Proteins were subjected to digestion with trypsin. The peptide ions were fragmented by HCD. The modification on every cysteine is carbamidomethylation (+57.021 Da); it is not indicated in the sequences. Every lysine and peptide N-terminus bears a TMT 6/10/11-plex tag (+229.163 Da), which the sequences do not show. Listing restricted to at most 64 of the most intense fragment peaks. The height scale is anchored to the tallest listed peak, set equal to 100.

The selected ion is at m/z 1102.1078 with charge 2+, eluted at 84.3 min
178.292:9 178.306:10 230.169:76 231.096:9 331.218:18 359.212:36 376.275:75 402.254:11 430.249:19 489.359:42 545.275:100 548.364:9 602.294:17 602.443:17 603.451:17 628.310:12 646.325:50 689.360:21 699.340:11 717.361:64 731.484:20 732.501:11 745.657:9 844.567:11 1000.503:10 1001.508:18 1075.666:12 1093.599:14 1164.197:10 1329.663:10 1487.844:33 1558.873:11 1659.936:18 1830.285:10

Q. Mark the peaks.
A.
230.169 cleaved tag
231.096 int ET
331.218 a1
359.212 b1
376.275 y1
402.254 a2
430.249 b2
489.359 y2
545.275 b3
602.443 y3
628.310 b4-H2O
646.325 b4
689.360 a5
717.361 b5
731.484 y4
844.567 y5
1000.503 b8
1093.599 parent-NH3²⁺

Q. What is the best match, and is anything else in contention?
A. EADTAPSVETEIEILK
Conf.: high
Lower-ranked matches: -

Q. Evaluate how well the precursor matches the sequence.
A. That is an error of -1.2 ppm, since the calculated m/z is 1102.1091.

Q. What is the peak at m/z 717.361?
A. m/z 717.361 is assigned as b5, that is, the first 5 residues (EADTA), charge 1+.